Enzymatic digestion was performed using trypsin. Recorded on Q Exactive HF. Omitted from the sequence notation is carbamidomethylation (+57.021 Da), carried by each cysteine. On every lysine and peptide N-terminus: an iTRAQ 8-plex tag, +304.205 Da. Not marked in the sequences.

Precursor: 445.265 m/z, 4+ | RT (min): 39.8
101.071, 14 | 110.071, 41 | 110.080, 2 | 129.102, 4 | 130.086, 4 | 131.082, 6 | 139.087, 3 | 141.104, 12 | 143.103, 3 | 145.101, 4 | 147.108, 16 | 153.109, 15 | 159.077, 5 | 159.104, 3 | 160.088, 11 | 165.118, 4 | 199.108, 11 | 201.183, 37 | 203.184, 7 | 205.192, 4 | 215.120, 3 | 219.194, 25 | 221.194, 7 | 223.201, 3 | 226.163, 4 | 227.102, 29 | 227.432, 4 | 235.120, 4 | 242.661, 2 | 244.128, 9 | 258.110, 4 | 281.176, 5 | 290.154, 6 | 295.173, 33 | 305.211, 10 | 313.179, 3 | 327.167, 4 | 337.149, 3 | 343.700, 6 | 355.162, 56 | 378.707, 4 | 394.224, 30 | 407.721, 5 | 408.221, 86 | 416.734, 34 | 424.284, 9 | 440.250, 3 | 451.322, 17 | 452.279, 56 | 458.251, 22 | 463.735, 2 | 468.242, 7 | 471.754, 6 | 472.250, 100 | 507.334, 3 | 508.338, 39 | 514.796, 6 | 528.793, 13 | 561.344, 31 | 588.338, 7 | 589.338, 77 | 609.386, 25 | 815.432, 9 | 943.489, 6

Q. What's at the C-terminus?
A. That is lysine (K).

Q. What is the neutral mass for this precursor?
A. The neutral mass is 1777.031 Da, from (m/z − 1.00728) × 4.

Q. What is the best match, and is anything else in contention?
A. FHPEQLITGK - 0.99

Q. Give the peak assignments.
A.
ion	m/z
y1	451.322
y1²⁺	226.163
y2	508.338
y3	609.386
b1	452.279
b2	589.338
b2²⁺	295.173
b3²⁺	343.700
b4	815.432
b4²⁺	408.221
b5	943.489
b5²⁺	472.250
b6²⁺	528.793
b5-NH3²⁺	463.735
a1	424.284
a2	561.344
internal TG-CO	131.082
internal TG	159.077
internal PE-CO	199.108
internal PE	227.102
internal HP	235.120
internal EQ	258.110
internal PEQ-H2O	337.149
internal PEQ	355.162
internal PEQL	468.242
imm(Q)	101.071
imm(H)	110.071
whole tag	305.211

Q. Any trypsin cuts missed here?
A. No site was missed.

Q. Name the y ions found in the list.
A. y1, y2 and y3.

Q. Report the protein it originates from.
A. Tubulin alpha chain-like 3 (LRRC74B, A0A8C2RP17), residues 427 to 436 (shared; other genes: 13).